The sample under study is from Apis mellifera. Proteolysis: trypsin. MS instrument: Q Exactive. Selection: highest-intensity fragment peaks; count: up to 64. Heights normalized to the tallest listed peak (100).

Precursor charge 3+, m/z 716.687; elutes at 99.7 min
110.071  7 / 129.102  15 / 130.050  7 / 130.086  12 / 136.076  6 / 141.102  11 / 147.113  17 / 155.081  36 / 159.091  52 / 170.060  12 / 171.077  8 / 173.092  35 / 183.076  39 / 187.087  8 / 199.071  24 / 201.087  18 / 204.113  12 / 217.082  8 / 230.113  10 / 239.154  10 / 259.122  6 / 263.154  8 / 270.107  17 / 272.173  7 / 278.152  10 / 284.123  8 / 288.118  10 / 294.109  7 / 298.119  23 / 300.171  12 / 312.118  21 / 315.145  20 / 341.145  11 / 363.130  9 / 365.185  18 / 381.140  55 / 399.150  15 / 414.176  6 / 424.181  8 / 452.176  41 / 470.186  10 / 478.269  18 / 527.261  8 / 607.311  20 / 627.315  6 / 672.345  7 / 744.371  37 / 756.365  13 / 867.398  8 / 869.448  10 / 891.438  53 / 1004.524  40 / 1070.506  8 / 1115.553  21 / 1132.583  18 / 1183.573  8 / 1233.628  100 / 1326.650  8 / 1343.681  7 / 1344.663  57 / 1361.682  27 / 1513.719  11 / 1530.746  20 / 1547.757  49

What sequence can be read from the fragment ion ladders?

The precursor, m/z 716.687 with charge state 3+, has neutral mass 2147.039 Da.

y series, C-terminal residue first, counted from water plus a proton (19.018):
y1 147.113: +128.095 = K
y2 278.152: +131.039 = M
y3 365.185: +87.033 = S
y4 478.269: +113.084 = L/I
y5 607.311: +129.042 = E
y6 744.371: +137.060 = H
y7 891.438: +147.067 = F
y8 1004.524: +113.086 = L/I
y9 1132.583: +128.059 = Q
y10 1233.628: +101.045 = T
y11 1361.682: +128.054 = Q
y12 1547.757: +186.075 = W
Mass difference, last y ion to MH+: 600.29 = a stretch that the mass alone does not identify

That gives {600.29}WQTQLFHELSMK; these steps do not settle the rest. Each L may be isoleucine.

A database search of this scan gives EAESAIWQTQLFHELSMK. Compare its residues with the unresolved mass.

- EAESAI: calculated 600.276, observed 600.29
Peptide mass: 2147.036 Da (calculated).

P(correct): 0.99
Ions assigned: 110.071 immonium H; 129.102 y1-H2O; 130.086 y1-NH3; 147.113 y1; 159.091 immonium W; 173.092 a2; 183.076 b2-H2O; 199.071 int(ES-H2O); 201.087 b2; 217.082 int(ES); 230.113 int(QT); 270.107 int(AES-H2O); 272.173 int(IW-CO); 278.152 y2; 288.118 int(AES); 300.171 int(IW); 312.118 b3-H2O; 315.145 int(WQ); 365.185 y3; 399.150 b4-H2O; 414.176 int(FHE); 470.186 b5-H2O; 478.269 y4; 527.261 int(LFHE); 607.311 y5; 672.345 y11-H2O++; 744.371 y6; 891.438 y7; 1004.524 y8; 1115.553 y9-NH3; 1132.583 y9; 1233.628 y10; 1343.681 y11-H2O; 1344.663 y11-NH3; 1361.682 y11; 1530.746 y12-NH3; 1547.757 y12